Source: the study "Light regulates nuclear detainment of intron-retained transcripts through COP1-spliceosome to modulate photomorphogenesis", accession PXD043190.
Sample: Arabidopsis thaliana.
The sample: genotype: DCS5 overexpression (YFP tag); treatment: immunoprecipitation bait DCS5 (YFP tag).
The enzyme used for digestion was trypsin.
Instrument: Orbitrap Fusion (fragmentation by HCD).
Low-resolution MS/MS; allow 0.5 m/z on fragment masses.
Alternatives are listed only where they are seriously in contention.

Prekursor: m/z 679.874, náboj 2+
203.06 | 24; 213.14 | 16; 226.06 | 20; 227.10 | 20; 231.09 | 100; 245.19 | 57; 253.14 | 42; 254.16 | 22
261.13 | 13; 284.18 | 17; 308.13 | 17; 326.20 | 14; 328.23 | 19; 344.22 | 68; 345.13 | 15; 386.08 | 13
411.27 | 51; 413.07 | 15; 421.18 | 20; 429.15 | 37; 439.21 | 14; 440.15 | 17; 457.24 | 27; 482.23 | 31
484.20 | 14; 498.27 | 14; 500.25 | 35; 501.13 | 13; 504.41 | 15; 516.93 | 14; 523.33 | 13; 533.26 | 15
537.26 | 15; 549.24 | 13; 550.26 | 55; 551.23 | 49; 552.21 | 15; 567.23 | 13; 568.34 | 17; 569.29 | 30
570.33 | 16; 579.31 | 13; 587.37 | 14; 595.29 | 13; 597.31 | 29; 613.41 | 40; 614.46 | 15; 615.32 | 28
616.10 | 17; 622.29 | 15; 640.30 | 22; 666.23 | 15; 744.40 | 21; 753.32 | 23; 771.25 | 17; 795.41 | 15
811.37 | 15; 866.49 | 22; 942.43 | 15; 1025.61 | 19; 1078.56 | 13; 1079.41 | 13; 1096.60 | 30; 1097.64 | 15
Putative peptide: TELLGTPTETAIL, fairly confident, 95%
Chemical formula: C60H103N13O22 | Matched intensity: 33% | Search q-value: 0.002 | Observed mass: 1357.733 Da | Order taken from the database: T1-E2, G5-T6, P7-E9, T10-A11
What each peak is:
| m/z | ion |
|---|---|
| 245.19 | y2+ |
| 744.40 | y7+ |
| 231.09 | b2+ |
| 344.22 | b3+ |
| 457.24 | b4+ |
| 615.32 | b6+ |
| 942.43 | b9+ |
| 213.14 | b2-H2O+ |
| 326.20 | b3-H2O+ |
| 439.21 | b4-H2O+ |
| 597.31 | b6-H2O+ |
| 795.41 | b8-H2O+ |
| 1096.60 | b11-H2O+ |
| 203.06 | a2+ |
| 587.37 | a6+ |
| 1097.64 | b11-H2O+ isotope |